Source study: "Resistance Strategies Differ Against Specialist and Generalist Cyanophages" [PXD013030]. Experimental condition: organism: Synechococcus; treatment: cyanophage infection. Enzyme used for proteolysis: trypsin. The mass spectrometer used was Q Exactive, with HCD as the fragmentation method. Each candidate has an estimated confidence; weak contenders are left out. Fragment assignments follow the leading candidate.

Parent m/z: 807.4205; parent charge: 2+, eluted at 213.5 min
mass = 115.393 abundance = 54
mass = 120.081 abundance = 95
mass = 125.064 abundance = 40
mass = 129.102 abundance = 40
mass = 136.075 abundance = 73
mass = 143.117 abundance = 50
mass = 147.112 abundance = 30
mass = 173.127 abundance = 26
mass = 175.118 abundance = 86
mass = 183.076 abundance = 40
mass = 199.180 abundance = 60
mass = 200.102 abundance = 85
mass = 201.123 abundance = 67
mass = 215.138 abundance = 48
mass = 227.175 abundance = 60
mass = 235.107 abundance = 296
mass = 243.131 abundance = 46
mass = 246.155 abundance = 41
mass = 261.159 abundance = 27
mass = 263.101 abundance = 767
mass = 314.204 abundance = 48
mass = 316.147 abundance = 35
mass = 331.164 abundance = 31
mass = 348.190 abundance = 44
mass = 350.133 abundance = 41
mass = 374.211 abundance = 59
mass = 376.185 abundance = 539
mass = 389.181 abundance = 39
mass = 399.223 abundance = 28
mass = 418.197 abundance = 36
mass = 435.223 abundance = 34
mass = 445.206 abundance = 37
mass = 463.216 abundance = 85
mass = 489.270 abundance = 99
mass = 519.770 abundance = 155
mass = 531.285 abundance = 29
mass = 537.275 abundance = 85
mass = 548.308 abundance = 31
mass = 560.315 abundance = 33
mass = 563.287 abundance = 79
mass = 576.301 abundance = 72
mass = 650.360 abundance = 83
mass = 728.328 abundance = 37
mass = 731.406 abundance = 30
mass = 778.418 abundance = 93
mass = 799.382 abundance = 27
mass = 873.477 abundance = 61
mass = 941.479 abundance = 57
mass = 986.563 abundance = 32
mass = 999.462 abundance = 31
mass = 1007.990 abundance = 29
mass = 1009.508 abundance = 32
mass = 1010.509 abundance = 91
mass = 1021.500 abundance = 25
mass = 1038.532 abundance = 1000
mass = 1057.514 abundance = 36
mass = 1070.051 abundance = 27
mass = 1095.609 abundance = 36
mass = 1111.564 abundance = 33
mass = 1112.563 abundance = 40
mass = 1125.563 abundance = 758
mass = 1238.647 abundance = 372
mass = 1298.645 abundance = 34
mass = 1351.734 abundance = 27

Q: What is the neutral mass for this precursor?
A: Applying (m/z − 1.00728) × 2 yields 1612.826 Da.

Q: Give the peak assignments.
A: 120.08 [immonium F], 136.08 [immonium Y], 173.13 [internal-LS-CO], 175.12 [y1], 199.18 [internal-IL-CO], 200.10 [internal-QA], 201.12 [internal-LS], 227.18 [internal-IL], 235.11 [a2], 246.16 [y2], 261.16 [internal-FI], 263.10 [b2], 314.20 [internal-ILS], 348.19 [a3], 374.21 [y3], 376.19 [b3], 389.18 [internal-PYQ], 489.27 [b4], 519.77 [y8++], 537.28 [y4], 548.31 [a5], 563.29 [y9++], 576.30 [b5], 650.36 [y5], 778.42 [y6], 941.48 [y7], 1021.50 [y8-NH3], 1038.53 [y8], 1125.56 [y9], 1238.65 [y10], 1351.73 [y11]

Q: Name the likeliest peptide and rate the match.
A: {"DFILSPYQLYQAR": "almost certain"}

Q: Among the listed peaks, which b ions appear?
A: b2, b3, b4 and b5.

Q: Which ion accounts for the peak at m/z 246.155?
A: What appears at m/z 246.155 is y2, namely the last 2 residues (AR), charge 1+.

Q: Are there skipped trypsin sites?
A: There are none.

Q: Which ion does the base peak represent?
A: What appears at m/z 1038.532 is y8, namely the last 8 residues (PYQLYQAR), charge 1+.